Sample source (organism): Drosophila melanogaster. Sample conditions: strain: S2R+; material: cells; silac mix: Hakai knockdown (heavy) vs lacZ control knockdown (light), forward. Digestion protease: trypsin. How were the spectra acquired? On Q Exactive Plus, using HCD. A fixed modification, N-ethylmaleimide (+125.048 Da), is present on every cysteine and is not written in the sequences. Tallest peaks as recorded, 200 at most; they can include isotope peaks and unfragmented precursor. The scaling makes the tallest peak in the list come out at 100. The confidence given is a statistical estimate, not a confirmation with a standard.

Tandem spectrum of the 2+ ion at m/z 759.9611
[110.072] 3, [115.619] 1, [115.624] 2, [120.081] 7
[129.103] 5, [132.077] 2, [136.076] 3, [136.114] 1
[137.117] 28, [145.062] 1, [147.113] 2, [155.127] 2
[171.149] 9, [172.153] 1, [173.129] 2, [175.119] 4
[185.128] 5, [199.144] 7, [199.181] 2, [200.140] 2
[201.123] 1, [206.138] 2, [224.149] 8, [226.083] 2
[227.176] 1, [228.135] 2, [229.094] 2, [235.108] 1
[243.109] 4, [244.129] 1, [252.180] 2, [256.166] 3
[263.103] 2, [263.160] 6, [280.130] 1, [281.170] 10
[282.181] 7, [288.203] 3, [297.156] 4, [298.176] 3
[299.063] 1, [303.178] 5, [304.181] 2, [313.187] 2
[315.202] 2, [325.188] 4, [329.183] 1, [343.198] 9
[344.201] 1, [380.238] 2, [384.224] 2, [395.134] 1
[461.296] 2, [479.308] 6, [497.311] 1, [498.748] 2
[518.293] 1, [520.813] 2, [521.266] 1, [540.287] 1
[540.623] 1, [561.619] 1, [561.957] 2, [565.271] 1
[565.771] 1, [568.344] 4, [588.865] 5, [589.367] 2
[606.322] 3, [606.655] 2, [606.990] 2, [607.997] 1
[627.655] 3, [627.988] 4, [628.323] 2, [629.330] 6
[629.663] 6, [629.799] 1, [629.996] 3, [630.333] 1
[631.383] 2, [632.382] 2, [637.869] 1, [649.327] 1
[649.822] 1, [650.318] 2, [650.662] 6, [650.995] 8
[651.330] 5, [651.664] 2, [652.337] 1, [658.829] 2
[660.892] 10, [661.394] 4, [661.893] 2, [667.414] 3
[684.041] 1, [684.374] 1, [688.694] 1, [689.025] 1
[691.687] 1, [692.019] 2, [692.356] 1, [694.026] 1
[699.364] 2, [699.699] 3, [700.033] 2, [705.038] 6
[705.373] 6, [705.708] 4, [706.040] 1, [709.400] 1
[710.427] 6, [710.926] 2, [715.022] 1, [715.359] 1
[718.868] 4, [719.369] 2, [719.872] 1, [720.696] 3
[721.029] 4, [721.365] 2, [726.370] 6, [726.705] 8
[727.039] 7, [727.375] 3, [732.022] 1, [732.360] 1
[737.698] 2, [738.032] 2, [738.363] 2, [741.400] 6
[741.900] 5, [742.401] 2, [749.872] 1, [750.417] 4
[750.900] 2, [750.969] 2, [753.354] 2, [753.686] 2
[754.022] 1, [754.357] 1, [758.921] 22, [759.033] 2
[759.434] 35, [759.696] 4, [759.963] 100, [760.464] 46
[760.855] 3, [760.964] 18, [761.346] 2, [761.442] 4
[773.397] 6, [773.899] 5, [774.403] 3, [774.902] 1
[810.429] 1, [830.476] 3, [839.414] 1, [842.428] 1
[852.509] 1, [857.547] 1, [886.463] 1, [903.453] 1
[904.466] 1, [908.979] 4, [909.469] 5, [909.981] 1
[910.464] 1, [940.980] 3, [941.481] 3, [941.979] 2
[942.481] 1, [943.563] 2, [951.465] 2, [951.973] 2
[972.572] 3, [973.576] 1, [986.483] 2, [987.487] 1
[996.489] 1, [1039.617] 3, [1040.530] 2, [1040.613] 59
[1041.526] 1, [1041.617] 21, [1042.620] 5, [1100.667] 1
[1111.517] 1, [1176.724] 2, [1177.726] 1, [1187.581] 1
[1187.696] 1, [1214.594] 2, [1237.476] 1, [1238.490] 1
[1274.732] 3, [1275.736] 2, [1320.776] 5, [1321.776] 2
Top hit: VVGSK[Label:13C(6)15N(2)]PLYVALAQR[Label:13C(6)15N(4)] (confident, 99%)
Calculated monoisotopic mass: 1517.9049 Da | Precursor error: +1.8 ppm | Explained intensity: 45% | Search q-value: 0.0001 | Organism: Drosophila melanogaster | Precursor neutral mass: 1517.908 Da
Interpreted peaks: 136.076 [imm. Y], 171.149 [a(2)], 172.153 [a(2) 13C], 185.128 [y(1)], 199.144 [b(2)], 244.129 [int. VGS], 256.166 [b(3)], 263.160 [int. GSK[Label:13C(6)15N(2)]-H2O], 281.170 [int. GSK[Label:13C(6)15N(2)]], 313.187 [y(2)], 315.202 [a(4)], 325.188 [b(4)-H2O], 343.198 [b(4)], 344.201 [b(4) 13C], 380.238 [int. VGSK[Label:13C(6)15N(2)]], 384.224 [y(3)], 461.296 [b(5)-H2O], 479.308 [b(5)], 497.311 [y(4)], 520.813 [y(9)++], 568.344 [y(5)], 588.865 [y(10)++], 589.367 [y(10)++ 13C], 660.892 [y(12)++], 661.394 [y(12)++ 13C], 661.893 [y(12)++ 13C2], 667.414 [y(6)], 710.427 [y(13)++], 710.926 [y(13)++ 13C], 759.963 [precursor++], 760.464 [precursor++ 13C], 760.964 [precursor++ 13C2], 830.476 [y(7)], 852.509 [b(8)], 943.563 [y(8)], 1040.613 [y(9)], 1041.617 [y(9) 13C], 1042.620 [y(9) 13C2], 1176.724 [y(10)], 1177.726 [y(10) 13C], 1320.776 [y(12)], 1321.776 [y(12) 13C]